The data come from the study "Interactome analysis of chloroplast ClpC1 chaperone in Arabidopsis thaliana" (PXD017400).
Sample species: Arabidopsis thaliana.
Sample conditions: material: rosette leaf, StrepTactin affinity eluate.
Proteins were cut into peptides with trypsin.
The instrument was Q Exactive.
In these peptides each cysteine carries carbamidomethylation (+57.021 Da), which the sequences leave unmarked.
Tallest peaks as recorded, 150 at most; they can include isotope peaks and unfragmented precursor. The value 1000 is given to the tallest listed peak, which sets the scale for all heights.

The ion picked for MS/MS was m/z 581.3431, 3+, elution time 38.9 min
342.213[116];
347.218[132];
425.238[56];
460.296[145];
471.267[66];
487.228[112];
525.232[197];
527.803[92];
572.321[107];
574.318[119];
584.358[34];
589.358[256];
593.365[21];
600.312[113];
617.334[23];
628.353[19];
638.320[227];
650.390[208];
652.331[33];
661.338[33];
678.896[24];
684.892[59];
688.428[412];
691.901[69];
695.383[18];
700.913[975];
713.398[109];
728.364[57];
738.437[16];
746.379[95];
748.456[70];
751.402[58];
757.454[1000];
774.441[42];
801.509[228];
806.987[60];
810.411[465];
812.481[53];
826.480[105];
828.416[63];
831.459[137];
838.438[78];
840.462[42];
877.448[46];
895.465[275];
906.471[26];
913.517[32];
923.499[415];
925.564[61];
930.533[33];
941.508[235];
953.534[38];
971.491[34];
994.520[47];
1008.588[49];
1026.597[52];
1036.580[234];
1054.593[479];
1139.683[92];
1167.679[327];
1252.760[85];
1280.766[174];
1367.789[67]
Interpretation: EVITNRDILVELLSK - 0.99
Modifications: none | Chemical formula: C77H136N20O25 | Explained intensity: 62% | Bonds covered: 10 of 14 | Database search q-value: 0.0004 | Measured neutral mass: 1741.007 Da
Ion assignments: y(13)^2 = 757.454, y(12)^2 = 700.913, b(9) = 1054.593, b(7)-18 = 810.411, b(8)-18 = 923.499, y(6) = 688.428, y(5) = 589.358, b(8) = 941.508, b(9)-18 = 1036.580, y(7) = 801.509, y(11)^2 = 650.390, internal TNRD = 487.228, b(6) = 713.398, b(9)^2 = 527.803, y(13)-18^2 = 748.456, y(12)-18^2 = 691.901, b(7) = 828.416, y(14)^2 = 806.987, b(4)-18 = 425.238, a(9) = 1026.597, y(10)-18^2 = 584.358, a(8) = 913.517, y(10)^2 = 593.365, b(6)-18 = 695.383
Further peaks fit a co-eluting peptide: FALSPTEVGSLISM(ox)GSK, 3+, precursor 580.64. Ions: y(5) = 525.232, b(6) = 617.334, y(6) = 638.320, b(7) = 746.379, y(7) = 751.402, y(8) = 838.438, y(9) = 895.465